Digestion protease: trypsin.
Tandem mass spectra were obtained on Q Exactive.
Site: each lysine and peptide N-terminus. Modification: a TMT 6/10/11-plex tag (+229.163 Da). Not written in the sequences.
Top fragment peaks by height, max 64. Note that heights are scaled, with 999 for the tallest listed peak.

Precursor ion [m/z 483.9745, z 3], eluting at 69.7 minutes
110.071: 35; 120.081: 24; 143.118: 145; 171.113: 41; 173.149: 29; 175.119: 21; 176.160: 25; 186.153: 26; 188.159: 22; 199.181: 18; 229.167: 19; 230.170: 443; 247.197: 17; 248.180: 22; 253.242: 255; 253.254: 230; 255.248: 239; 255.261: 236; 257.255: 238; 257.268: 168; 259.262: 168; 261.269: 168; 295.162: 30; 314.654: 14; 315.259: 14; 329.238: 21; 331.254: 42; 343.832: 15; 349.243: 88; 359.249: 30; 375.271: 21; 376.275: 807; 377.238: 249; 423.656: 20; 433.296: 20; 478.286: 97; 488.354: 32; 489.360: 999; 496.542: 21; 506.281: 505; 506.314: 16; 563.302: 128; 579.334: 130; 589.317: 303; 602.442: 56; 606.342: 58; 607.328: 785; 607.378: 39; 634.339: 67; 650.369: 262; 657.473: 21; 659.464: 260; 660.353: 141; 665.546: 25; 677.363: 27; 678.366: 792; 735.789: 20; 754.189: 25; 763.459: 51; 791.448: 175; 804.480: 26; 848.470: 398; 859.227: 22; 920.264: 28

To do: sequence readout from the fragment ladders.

Precursor at m/z 483.9745 and 3+, hence neutral mass 1448.902 Da.

y ladder, starting at 19.018 for water plus a proton, read from the C-terminus:
y1 376.275: +357.257 = K(+229.16)
y2 489.360: +113.085 = L/I
y3 602.442: +113.082 = L/I
y4 659.464: +57.022 = G
Step from the final y ion to the whole peptide (MH+): 790.44 = a gap that this step does not resolve

From the N-terminus, the b series, with one proton (1.007) as its origin:
b1 377.238: +376.231 = F with the terminal +229.16
b2 506.281: +129.043 = E
b3 607.328: +101.047 = T
b4 678.366: +71.038 = A
b5 791.448: +113.082 = L/I
b6 848.470: +57.022 = G
Step from the last b ion to MH+ less water: 583.43 = a gap that this step does not resolve

We match the spectrum to FETAIGILK, calculated mass 1448.901 Da. The steps do not tell L from I, so the letters chosen there are not shown by the ladders.

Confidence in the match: 99%
Marked peaks: 376.28 [y1 +K], 489.36 [y2 +L], 602.44 [y3 +I], 659.46 [y4 +G], 377.24 [b1 +F], 506.28 [b2 +E], 607.33 [b3 +T], 678.37 [b4 +A], 791.45 [b5 +I], 848.47 [b6 +G], 359.25 [y1-NH3], 589.32 [b3-H2O], 660.35 [b4-H2O], 349.24 [a1], 478.29 [a2], 579.33 [a3], 650.37 [a4], 763.46 [a5], 143.12 [int(IG-CO)], 171.11 [int(IG)], 120.08 [Imm-F], 230.17 [intact tag]